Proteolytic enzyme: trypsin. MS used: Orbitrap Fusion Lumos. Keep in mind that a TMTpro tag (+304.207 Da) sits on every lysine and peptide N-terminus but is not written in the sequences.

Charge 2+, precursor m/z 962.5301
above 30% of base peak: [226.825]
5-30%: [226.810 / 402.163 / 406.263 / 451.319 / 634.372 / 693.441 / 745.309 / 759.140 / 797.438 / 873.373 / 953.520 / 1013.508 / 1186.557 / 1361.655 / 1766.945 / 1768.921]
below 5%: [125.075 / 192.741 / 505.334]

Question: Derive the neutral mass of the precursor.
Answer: The neutral mass is 1923.046 Da, from (m/z − 1.00728) × 2.

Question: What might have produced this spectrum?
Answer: TVEYTDFALEK
Match confidence: almost certain, 99%

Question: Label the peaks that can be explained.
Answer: 451.319 [y1], 634.372 [b3], 406.263 [b1], 1013.508 [b6], 797.438 [b4], 953.520 [prec-H2O²⁺], 693.441 [y3], 505.334 [b2]

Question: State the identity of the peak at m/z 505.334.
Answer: The peak at m/z 505.334 is the ion b2, which here means the first 2 residues (TV), charge 1+.

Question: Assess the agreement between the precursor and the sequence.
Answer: m/z (calc) = 962.5316; error = -1.6 ppm.